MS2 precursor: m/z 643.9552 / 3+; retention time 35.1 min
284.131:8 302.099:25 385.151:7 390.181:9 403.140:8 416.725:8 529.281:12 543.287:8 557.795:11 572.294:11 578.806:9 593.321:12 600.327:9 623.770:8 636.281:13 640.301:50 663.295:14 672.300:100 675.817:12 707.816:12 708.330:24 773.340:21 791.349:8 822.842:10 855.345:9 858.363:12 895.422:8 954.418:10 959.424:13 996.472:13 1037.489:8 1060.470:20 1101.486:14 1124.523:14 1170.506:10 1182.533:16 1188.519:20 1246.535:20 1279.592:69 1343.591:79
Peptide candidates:
#1 ITADDAPGETWHM(ox)VFSH, probability 98%
PTMs: oxidation on M13
Monoisotopic mass: 1928.8363 Da
Error: +3.9 ppm
Explained intensity: 70%
Neutral mass: 1928.844 Da
Explained peaks:
390.181: y3
636.281: y5
773.340: y6
959.424: y7
1060.470: y8
1246.535: y10
623.770: y10^2
1343.591: y11
672.300: y11^2
707.816: y12^2
822.842: y14^2
858.363: y15^2
895.422: y7-64
996.472: y8-64
1182.533: y10-64
1279.592: y11-64
640.301: y11-64^2
663.295: y11-18^2
675.817: y12-64^2
302.099: internal ADD

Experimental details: The sample was obtained from Arabidopsis thaliana. Protein digestion was performed with trypsin. The mass spectrometer used for acquisition was Q Exactive.